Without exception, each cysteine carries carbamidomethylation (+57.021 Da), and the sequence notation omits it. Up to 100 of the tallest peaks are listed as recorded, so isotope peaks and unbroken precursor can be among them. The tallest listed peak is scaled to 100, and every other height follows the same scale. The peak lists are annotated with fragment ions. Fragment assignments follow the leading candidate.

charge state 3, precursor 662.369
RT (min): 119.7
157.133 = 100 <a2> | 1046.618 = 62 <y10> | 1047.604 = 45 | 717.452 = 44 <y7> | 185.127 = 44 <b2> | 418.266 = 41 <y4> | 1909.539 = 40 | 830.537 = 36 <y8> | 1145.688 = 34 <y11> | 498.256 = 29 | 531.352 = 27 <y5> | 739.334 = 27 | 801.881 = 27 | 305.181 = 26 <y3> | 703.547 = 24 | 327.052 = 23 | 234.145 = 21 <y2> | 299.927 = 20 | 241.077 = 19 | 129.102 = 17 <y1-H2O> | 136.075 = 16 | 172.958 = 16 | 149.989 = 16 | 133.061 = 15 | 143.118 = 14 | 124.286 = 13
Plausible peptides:
1. AIADINNQVSELSVLIASK, 99%
Modifications: none | Monoisotopic mass: 1984.0841 Da | Explained intensity: 57% | Organism: Staphylococcus aureus | Neutral mass: 1984.085 Da

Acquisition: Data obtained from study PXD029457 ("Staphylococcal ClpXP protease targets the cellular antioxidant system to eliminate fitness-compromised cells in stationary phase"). Material from Staphylococcus aureus was analysed. Cleavage enzyme: trypsin. Measurements were performed with Orbitrap Fusion Lumos as the instrument.